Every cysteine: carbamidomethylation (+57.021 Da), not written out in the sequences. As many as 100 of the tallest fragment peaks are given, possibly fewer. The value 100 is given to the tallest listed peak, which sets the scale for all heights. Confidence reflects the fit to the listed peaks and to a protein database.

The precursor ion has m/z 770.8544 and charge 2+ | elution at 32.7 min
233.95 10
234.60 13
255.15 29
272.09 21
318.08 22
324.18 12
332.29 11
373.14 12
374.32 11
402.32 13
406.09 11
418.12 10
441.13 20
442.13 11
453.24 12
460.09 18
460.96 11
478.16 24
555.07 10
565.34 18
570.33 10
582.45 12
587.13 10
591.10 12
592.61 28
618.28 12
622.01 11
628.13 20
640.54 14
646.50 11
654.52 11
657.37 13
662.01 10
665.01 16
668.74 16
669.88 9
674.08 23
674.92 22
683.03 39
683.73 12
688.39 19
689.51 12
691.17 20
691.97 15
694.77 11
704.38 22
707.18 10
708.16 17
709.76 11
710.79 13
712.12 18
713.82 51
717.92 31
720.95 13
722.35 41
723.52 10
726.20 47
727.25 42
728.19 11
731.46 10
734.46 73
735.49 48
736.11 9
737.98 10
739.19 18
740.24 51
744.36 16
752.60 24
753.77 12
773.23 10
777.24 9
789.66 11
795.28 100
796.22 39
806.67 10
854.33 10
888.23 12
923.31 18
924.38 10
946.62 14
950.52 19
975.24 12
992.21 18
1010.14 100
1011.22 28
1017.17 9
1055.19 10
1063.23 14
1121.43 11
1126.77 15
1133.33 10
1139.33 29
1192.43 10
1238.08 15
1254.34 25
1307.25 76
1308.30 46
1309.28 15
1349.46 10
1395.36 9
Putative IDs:
#1 SAQDESKGFIEDSK (confidence 99%)
Modified residues: none; Theoretical neutral mass: 1539.7053 Da; Error: -7.2 ppm; Matched intensity: 28%; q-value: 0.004; Source protein: Basic-amino-acid specific porin OprD (oprD, Q88NK1); Cleavage: one end was not made by the enzyme; Order not fixed by the main ion series: S1-Q3, S13-K14
Fragment ions: {"1010.14": "y9", "795.28": "y7", "1307.25": "b12", "1308.30": "b12 M+1", "796.22": "y7 M+1", "1139.33": "y10", "1011.22": "y9 M+1", "1254.34": "y11", "478.16": "y4", "923.31": "y8", "1063.23": "b10", "591.10": "y5", "924.38": "y8 M+1", "737.98": "y6", "1192.43": "b11", "233.95": "y2", "570.33": "y10(2+)"}

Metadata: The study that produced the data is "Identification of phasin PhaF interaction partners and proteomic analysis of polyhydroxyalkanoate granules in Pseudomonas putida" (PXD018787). The material is from Pseudomonas putida KT2440. Conditions of this sample: strain: KT2440; material: PHA granules; medium: M63 nitrogen-limited minimal medium with 15 mM sodium octanoate; time: 24 hours; extract: glycerol gradient granule isolation. Protease used: trypsin. MS instrument: LTQ Orbitrap Velos | fragmentation: CID. MS2 resolution: low (0.5 m/z tolerance).